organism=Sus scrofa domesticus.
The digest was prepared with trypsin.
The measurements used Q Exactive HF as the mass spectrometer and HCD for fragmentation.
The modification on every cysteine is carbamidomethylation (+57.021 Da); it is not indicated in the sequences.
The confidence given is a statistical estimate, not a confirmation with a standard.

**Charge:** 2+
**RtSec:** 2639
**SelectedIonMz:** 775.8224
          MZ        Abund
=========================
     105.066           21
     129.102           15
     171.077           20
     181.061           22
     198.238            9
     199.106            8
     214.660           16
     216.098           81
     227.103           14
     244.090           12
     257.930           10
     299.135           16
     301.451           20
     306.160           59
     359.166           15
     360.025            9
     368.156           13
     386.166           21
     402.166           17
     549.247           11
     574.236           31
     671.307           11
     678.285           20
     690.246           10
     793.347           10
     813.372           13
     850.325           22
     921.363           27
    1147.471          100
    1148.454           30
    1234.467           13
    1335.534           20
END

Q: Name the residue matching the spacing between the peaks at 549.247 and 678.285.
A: For a gap of 129.038, the match is glutamate (E), with residue mass 129.043.

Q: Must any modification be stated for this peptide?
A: Modifications to report: none.

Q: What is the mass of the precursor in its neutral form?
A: Take the m/z, subtract 1.00728, multiply what remains by 2, and you get 1549.630 Da.

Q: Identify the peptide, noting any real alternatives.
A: SQTSPEAGDEAGDMR
How sure: high

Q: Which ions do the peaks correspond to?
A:
- PE-CO internal, 199.106
- b2+, 216.098
- PE internal, 227.103
- AGD internal, 244.090
- b3-H2O+, 299.135
- y2+, 306.160
- b4-H2O+, 386.166
- y5+, 549.247
- y11++, 574.236
- y6+, 678.285
- y8+, 850.325
- y9+, 921.363
- y11+, 1147.471
- y13+, 1335.534

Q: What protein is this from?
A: Retinoic acid induced 14 (RAI14, A0A8D2BVI0), residues 670 to 684; number of other genes with the same peptide: 14.

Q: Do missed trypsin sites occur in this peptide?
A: No missed sites.